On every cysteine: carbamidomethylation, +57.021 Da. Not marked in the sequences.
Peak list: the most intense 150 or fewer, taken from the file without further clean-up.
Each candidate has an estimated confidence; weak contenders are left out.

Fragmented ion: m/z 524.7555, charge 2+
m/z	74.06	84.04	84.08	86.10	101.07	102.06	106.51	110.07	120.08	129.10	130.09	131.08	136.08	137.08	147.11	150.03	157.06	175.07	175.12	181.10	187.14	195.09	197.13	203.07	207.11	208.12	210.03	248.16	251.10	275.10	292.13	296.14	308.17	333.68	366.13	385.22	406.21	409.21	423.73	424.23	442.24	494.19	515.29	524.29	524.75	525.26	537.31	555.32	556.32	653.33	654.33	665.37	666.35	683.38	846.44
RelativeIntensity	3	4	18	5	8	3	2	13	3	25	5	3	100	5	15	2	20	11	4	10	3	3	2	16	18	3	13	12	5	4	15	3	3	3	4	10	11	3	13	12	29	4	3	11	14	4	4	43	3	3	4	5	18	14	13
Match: SDYQLGHTK
Probability correct: 99%
Not ruled out: none close
Mods: none | Elemental formula: C45H69N13O16 | Mass error: -2.0 ppm | Bonds covered: 7 of 8 | Protein: Myosin-VIIa (ck, Q9V3Z6) | Position in protein: 709-717 | Protein's organism: Drosophila melanogaster | Precursor neutral mass: 1047.496 Da | Stretches of unproven order: S1-D2
Peak annotations:
74.06	imm(T)
84.04	imm(Q-NH3)
84.08	imm(K-NH3)
86.10	imm(L/I)
101.07	imm(Q)
110.07	imm(H)
129.10	y1-H2O
130.09	y1-NH3
136.08	imm(Y)
137.08	imm(Y) M+1
147.11	y1
175.07	a2
195.09	internal GH
203.07	b2
248.16	y2
292.13	internal YQ
296.14	internal GHT
308.17	internal LGH
333.68	y6-NH3^2
366.13	b3
385.22	y3
423.73	y7^2
424.23	y4-H2O
442.24	y4
494.19	b4
537.31	y5-H2O
555.32	y5
556.32	y5 M+1
665.37	y6-H2O
666.35	y6-NH3
683.38	y6
846.44	y7

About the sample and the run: Sample from Drosophila melanogaster. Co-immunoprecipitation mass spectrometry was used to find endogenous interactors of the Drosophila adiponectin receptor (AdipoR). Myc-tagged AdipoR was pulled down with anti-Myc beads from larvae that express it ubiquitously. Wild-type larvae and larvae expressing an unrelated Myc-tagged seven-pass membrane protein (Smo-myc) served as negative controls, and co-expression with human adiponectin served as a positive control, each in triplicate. Sample conditions: material: whole larvae lysate; extract: anti-Myc immunoprecipitation. The sample was digested using trypsin. MS instrument: Q Exactive.